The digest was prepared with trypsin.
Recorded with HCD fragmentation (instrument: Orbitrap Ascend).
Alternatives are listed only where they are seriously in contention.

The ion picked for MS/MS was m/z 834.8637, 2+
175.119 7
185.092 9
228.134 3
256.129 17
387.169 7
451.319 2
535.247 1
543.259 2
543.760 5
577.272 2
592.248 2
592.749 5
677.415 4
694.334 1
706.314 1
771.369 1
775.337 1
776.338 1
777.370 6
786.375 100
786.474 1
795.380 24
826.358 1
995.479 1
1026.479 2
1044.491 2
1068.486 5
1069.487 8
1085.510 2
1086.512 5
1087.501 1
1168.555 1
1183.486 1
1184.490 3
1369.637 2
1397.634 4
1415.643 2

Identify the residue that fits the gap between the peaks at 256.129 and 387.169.
Spacing 131.040 -> methionine (M), residue mass 131.040.

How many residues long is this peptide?
It contains 14 residues.

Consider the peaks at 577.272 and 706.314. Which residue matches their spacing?
The interval measures 129.042 and matches glutamate (E), residue mass 129.043.

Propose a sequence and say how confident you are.
[Acetyl]-AAAMVPGRS[Phospho]ESWER, probability 99%

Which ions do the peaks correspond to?
ion	m/z
y1	175.12
b2	185.09
a3	228.13
b3	256.13
b4	387.17
y9-H3PO4(2+)	543.26
y4	577.27
y9(2+)	592.25
y5	706.31
y6-H3PO4	775.34
y9-H3PO4	1085.51
y9	1183.49

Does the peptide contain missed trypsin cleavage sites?
Missed sites: 1, after R8.

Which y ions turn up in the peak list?
y1, y4, y5 and y9.

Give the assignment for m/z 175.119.
Identity of m/z 175.119: y1 - the last residue (R), charge 1+.

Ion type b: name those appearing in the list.
b2, b3 and b4.